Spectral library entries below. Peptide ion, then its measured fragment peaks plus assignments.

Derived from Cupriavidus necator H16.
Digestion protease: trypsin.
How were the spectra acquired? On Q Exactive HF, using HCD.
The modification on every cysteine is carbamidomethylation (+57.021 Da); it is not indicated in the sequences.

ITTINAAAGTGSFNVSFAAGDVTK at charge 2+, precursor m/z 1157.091
186.087=7 (int(NA))
187.144=13 (a2)
197.129=9 (b2-18)
215.139=18 (b2)
248.161=13 (y2)
257.125=10 (int(NAA))
280.166=14
298.176=50 (b3-18)
299.170=10 (int(INA))
316.187=13 (b3)
328.161=8 (int(NAAA))
329.182=10 (int(TIN))
347.229=8 (y3)
400.219=8 (int(TINA))
401.276=7
411.261=12 (b4-18)
430.230=8 (int(TTIN))
453.245=8
465.246=9
483.257=14
501.267=11 (y5-18)
519.279=26 (y5)
526.288=9 (b5-17)
536.283=10
543.315=6 (b5)
554.293=16
572.305=8 (y6-18)
590.316=31 (y6)
596.340=9 (b6-18)
597.325=10 (b6-17)
607.322=6
608.308=7
614.352=14 (b6)
625.330=11
640.366=6
643.341=6 (y7-18)
661.352=34 (y7)
667.376=11 (b7-18)
668.363=7 (b7-17)
685.387=9 (b7)
737.344=8
738.416=9 (b8-18)
756.425=7 (b8)
808.421=20 (y8)
895.452=58 (y9)
900.410=8
994.522=14 (y10)
1108.564=21 (y11)
1255.631=18 (y12)
1342.663=19 (y13)
1399.687=53 (y14)
1500.734=27 (y15)
1539.747=10 (y16-18)
1540.747=11 (y16-18 isotope)
1557.756=100 (y16)
1610.780=8 (y17-18)
1611.783=10 (y17-18 isotope)
1628.792=73 (y17)
1681.820=8 (y18-18)
1687.708=10
1699.832=48 (y18)
1770.869=20 (y19)
1867.896=6 (y20-17)
1884.911=29 (y20)
Estimated confidence: 99%

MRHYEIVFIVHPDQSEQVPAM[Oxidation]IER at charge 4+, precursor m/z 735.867
215.139=3
298.212=3
334.690=8 (y6-64(2+))
341.146=3 (int(PDQ))
359.160=7 (b5(2+))
366.689=47 (y6(2+))
401.704=3
415.702=12 (b6(2+))
416.198=5
417.246=3 (y3)
451.239=3
465.237=9 (b7(2+))
500.283=4 (y4-64)
531.268=9
538.771=7 (b8(2+))
557.220=4 (int(PDQSE))
564.280=5 (y4)
571.320=6 (y5-64)
595.312=4 (b9(2+))
606.274=3
615.312=9
635.317=8 (y5)
655.319=2
668.373=57 (y6-64)
685.278=9 (int(PDQSEQ))
687.343=2
713.378=4 (b11(2+))
717.312=8 (b5)
730.363=3
732.370=100 (y6)
767.440=4 (y7-64)
819.416=6 (b13(2+))
822.334=5
828.499=3
830.397=10 (b6)
831.444=8 (y7)
832.437=2
855.417=3
883.445=11 (b14(2+))
911.955=3
917.957=9 (b15-18(2+))
921.401=4
926.961=10 (b15(2+))
929.465=8 (b7)
946.467=3
959.498=4 (y8)
977.986=4
982.480=7 (b16-18(2+))
991.483=31 (b16(2+))
999.995=5
1034.487=3
1041.515=8
1047.004=3 (b17-17(2+))
1053.496=3
1055.512=52 (b17(2+))
1061.528=5
1076.536=5 (b8)
1091.048=4
1105.046=9 (b18(2+))
1181.554=4
1189.621=6 (b9)
1247.604=3
1288.688=12 (b10)
1425.748=17 (b11)
Estimated confidence: 99%

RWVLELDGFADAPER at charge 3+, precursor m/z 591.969
129.102=18
141.102=25
147.113=19
157.134=20
169.097=26
175.119=29 (y1)
177.102=19
185.092=25
185.128=22
187.071=12
204.134=24
211.369=11
226.118=15
235.119=12
240.134=15
242.149=11
256.165=16
273.145=16
275.171=38
301.656=12
314.664=24
323.669=45
371.206=11
380.210=24
384.188=14 (y3-17)
387.202=11
399.188=13
401.214=45 (y3)
415.729=78
442.258=21 (b3)
445.277=13
451.248=75
470.225=23
472.251=99 (y4)
502.298=44
507.790=28
555.343=30 (b4)
573.336=65
583.308=20
587.278=98 (y5)
644.373=98
654.347=28
658.315=82 (y6)
684.382=100 (b5)
757.457=51
797.468=20 (b6)
805.381=12 (y7)
820.394=44
829.491=16
830.445=13
862.406=23 (y8)
870.540=14
901.489=52
912.497=34 (b7)
933.481=20
941.582=19
943.545=12
958.535=24
969.515=93 (b8)
977.433=20 (y9)
1004.515=20
1012.615=20
1014.571=43
1116.580=16 (b9)
Estimated confidence: 99%